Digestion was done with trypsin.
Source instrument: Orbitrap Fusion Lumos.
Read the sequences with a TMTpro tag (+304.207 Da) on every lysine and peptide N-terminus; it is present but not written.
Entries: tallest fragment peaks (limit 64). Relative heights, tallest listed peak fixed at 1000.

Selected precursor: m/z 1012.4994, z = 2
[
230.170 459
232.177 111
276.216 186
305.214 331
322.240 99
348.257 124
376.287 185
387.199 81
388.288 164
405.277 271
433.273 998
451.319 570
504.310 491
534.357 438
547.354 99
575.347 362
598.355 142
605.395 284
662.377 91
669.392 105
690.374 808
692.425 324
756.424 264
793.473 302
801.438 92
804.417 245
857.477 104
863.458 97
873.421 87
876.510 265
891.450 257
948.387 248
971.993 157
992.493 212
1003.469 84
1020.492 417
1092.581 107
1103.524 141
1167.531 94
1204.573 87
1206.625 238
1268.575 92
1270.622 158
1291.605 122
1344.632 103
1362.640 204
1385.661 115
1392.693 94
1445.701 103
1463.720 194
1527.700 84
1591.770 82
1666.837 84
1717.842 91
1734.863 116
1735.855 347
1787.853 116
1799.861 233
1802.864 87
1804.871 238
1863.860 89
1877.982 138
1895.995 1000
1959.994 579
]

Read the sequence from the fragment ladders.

From precursor m/z 1012.4994 and charge 2+, the neutral mass comes to 2022.984 Da.

The y ions, taken from the C-terminus, build up from water plus a proton (19.018):
y1 451.319: +432.301 = K(+304.21)
y2 598.355: +147.036 = M(+15.99)
y3 669.392: +71.037 = A
y4 756.424: +87.032 = S
y5 857.477: +101.053 = T
Interval from the last y ion to the full peptide (MH+): 1166.51 = an unresolved gap

Beginning at a proton (1.007), read the b ions from the N-terminus:
b1 433.273: +432.266 = Q with the terminal +304.21
b2 504.310: +71.037 = A
b3 575.347: +71.037 = A
b4 690.374: +115.027 = D
b5 804.417: +114.043 = N
b6 891.450: +87.033 = S
b7 1020.492: +129.042 = E
b8 1167.531: +147.039 = M(+15.99)
b9 1268.575: +101.044 = T

The spectrum is assigned to QAADNSEM[Oxidation]TSAM[Oxidation]K, calculated mass 2022.985 Da.

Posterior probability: 99%
Peak identities:
y1 +K 451.319
y2 +M[Oxidation] 598.355
y3 +A 669.392
y4 +S 756.424
y5 +T 857.477
b1 +Q 433.273
b2 +A 504.310
b3 +A 575.347
b4 +D 690.374
b5 +N 804.417
b6 +S 891.450
b7 +E 1020.492
b8 +M[Oxidation] 1167.531
b9 +T 1268.575
y2-64 534.357
y3-64 605.395
y4-64 692.425
y5-64 793.473
y9-64 1270.622
y10-64 1385.661
b7-17 1003.469
b8-64 1103.524
b9-64 1204.573
b10-64 1291.605
b11-64 1362.640
a1 405.277
a3 547.354
a4 662.377
a6 863.458
a7 992.493
cleaved tag 305.214